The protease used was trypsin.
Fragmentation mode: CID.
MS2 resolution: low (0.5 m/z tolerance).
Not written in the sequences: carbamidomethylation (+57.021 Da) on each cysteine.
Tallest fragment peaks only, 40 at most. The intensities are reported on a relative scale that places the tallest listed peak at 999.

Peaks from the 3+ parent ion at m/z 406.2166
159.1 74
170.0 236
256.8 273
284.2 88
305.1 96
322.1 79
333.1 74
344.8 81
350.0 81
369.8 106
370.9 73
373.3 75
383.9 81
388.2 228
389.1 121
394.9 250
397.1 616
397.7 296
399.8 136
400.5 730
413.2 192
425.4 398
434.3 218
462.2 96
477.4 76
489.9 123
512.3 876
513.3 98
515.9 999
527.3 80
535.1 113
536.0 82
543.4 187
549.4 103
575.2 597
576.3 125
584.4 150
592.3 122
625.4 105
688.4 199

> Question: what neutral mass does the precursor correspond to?
Subtract 1.00728 from the m/z and multiply the result by 3: 1215.628 Da.

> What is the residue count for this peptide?
9 residues long.

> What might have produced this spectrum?
WYELIVEHK 99%

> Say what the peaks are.
256.8 [y4^2] | 284.2 [y2] | 322.1 [a2] | 333.1 [b2-17] | 350.0 [b2] | 369.8 [y6^2] | 400.5 [precursor-18^3] | 413.2 [y3] | 425.4 [y7-18^2] | 434.3 [y7^2] | 512.3 [y4] | 513.3 [y4 iso1] | 515.9 [y8^2] | 592.3 [b4] | 625.4 [y5]